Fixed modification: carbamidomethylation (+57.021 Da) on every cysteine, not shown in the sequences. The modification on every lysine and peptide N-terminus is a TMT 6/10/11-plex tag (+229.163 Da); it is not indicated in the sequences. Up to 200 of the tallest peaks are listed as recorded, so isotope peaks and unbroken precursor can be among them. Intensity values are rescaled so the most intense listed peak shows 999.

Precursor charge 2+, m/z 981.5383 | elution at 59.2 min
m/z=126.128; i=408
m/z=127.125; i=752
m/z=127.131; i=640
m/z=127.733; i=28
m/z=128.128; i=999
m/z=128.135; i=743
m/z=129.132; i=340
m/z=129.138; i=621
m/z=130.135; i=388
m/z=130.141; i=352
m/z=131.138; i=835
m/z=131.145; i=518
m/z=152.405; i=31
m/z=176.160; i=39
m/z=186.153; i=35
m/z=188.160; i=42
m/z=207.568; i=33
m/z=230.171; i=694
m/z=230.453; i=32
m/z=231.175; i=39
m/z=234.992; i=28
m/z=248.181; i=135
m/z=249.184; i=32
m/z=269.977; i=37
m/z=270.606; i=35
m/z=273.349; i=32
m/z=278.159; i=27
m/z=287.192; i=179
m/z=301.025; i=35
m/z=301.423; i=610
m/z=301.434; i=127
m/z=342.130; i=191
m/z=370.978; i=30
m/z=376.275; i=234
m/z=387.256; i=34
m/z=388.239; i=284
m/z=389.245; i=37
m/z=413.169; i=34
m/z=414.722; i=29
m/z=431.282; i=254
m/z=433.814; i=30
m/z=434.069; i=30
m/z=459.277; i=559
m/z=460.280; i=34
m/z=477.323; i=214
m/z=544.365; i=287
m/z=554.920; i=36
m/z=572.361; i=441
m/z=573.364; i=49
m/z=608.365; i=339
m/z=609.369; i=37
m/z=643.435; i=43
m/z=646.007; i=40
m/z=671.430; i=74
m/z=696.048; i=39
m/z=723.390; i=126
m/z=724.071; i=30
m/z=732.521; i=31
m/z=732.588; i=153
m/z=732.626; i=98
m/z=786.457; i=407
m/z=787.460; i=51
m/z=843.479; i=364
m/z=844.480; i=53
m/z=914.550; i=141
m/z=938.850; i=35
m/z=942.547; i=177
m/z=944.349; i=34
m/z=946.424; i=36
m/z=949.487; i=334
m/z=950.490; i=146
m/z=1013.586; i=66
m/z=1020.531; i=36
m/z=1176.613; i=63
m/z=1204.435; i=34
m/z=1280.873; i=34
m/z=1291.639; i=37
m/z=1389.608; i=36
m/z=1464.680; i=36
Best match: GTAIVDGVAPEDMTK, probability 99%
PTMs: only the fixed ones; Elemental formula: C79[13C]8H146N18[15N]2O28S; Precursor mass error: +3.8 ppm; Source protein: Dynein regulatory complex subunit 4 (Gas8, Q60779); Position in protein: 14-28; Residues the ladder does not order: P10-E11
Annotation:
- 128.128: reporter ion
- 131.138: reporter ion
- 127.125: reporter ion
- 128.135: reporter ion
- 230.171: intact tag
- 127.131: reporter ion
- 129.138: reporter ion
- 459.277: b3
- 131.145: reporter ion
- 572.361: b4
- 126.128: reporter ion
- 786.457: b6
- 130.135: reporter ion
- 843.479: b7
- 130.141: reporter ion
- 129.132: reporter ion
- 608.365: y3
- 949.487: y6
- 544.365: a4
- 388.239: b2
- 431.282: a3
- 376.275: y1
- 477.323: y2
- 342.130: internal PED
- 287.192: b1
- 942.547: b8
- 950.490: y6 iso1
- 914.550: a8
- 723.390: y4
- 671.430: b5
- 1013.586: b9
- 1176.613: y9
- 844.480: b7 iso1
- 787.460: b6 iso1
- 573.364: b4 iso1
- 643.435: a5
- 231.175: intact tag iso1
- 389.245: b2 iso1
- 1291.639: y10
- 609.369: y3 iso1
- 1020.531: y7
- 460.280: b3 iso1
- 413.169: internal APED

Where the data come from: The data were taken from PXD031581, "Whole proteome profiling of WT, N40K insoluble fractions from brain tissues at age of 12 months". The sample is from Mus musculus. Sample conditions: run type: fraction series; material: hippocampus; time: 12 months of age; extract: RIPA-insoluble fraction (8 M urea, 2% SDS); tmt mix: wild type and N40K transgenic; fraction: 35. Enzymatic digestion was performed using trypsin. The mass spectrometer used was Q Exactive HF, with HCD as the fragmentation method.